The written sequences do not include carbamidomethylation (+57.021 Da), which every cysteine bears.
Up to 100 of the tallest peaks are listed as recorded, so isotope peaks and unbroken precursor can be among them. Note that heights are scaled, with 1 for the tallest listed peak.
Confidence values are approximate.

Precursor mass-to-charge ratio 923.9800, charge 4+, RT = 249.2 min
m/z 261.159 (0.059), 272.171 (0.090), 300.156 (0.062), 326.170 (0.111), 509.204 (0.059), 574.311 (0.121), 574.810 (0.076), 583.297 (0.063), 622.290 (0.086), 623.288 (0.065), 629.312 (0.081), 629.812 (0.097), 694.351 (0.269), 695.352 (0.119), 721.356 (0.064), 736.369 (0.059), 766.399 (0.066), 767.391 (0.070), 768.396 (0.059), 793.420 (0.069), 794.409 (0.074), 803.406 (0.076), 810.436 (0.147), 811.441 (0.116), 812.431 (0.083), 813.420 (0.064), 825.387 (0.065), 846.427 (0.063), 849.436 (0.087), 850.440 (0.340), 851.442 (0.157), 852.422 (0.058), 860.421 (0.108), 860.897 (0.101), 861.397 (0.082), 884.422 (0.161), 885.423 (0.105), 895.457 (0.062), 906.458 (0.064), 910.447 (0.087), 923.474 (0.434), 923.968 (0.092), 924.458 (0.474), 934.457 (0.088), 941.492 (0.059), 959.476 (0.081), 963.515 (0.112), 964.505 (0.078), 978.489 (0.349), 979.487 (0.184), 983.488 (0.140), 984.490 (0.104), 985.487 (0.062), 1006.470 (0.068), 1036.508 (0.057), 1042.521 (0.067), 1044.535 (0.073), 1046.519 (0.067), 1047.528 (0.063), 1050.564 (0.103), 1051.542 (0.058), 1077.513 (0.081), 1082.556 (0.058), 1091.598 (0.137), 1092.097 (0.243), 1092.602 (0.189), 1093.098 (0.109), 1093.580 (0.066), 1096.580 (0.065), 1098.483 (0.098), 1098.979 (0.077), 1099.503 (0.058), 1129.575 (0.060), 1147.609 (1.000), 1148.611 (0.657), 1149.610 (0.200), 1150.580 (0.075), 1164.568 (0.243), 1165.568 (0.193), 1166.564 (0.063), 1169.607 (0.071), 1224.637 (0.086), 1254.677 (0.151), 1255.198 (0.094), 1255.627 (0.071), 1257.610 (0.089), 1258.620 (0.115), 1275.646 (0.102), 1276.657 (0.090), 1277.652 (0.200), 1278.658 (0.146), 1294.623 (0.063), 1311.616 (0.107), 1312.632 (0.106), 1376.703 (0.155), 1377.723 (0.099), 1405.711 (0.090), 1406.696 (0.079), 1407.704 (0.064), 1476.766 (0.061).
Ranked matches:
1. LIHEQDLEWLQQADVVVAEVTQPSLGVGYELGR selected as M+1 [medium]
2. LIHEQDLEWLQQADVVVAEVTQ[+0.9840]PSLGVGYELGR [very low]
Protein: 5-hydroxymethyl-dUMP N-hydrolase (DNPH1, O43598)
Location: 75-107
Species: Homo sapiens
Precursor neutral mass: 3691.891 Da (M+1 peak)
What each peak is for the first candidate: [(300.16, "internal VAE"), (574.31, "y11++"), (574.81, "y11++ iso1"), (694.35, "y6"), (695.35, "y6 iso1"), (736.37, "b6"), (767.39, "b12++"), (793.42, "y7"), (794.41, "b13-NH3++"), (849.44, "b7"), (850.44, "y8"), (851.44, "y8 iso1"), (860.42, "b14++"), (895.46, "y32++++"), (959.48, "b16++"), (963.52, "y9"), (978.49, "b8"), (979.49, "b8 iso1"), (1044.54, "b18++"), (1050.56, "y10"), (1147.61, "y11"), (1148.61, "y11 iso1"), (1149.61, "y11 iso2"), (1164.57, "b9"), (1165.57, "b9 iso1"), (1166.56, "b9 iso2"), (1258.62, "y12-NH3"), (1275.65, "y12"), (1276.66, "y12 iso1"), (1277.65, "b10"), (1278.66, "b10 iso1"), (1376.70, "y13"), (1377.72, "a11"), (1405.71, "b11")]

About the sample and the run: The analysed material came from Homo sapiens. Sample details: strain: OVISE; material: cultured cells; genotype: ARID1A mutant with tet-inducible wild-type ARID1A; treatment: vehicle (DMSO); time: 96 h; medium: RPMI 1640 with 10% fetal calf serum. Digestion was done with trypsin. The fragmentation method was HCD.